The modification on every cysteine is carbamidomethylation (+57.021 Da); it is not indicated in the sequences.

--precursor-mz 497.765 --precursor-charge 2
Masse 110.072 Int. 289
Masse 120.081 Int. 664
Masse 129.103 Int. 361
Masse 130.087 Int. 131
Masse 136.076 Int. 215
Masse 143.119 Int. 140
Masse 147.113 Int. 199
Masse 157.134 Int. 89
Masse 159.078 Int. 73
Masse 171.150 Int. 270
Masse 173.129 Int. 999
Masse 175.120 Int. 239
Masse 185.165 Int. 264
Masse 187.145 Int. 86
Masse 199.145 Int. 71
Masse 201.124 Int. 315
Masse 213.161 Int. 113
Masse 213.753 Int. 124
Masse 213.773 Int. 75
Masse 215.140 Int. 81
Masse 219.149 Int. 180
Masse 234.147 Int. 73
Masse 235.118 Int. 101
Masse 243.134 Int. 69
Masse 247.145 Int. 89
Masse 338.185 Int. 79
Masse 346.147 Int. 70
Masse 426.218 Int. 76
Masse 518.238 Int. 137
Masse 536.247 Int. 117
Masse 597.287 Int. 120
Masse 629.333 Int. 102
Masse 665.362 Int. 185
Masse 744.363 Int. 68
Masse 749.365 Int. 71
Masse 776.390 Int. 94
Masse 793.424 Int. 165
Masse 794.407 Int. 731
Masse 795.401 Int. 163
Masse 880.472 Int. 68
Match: TVETLFER 90%
Modifications: none
Formula: C44H71N11O15
Calculated mass: 993.5131 Da
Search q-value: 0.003
From protein: Small ribosomal subunit protein bS6m (mrps6, Q0P459)
Position in protein: 25-32
Marked peaks: immonium F (120.081), a2 (173.129), y1 (175.120), TL-CO internal (187.145), b2 (201.124), TL internal (215.140), y5 (665.362), y6-H2O (776.390), y6 (794.407)

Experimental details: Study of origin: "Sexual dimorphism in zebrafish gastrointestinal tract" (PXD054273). The sample under study is from Danio rerio. Cleaved with trypsin. Setup: Q Exactive HF, HCD.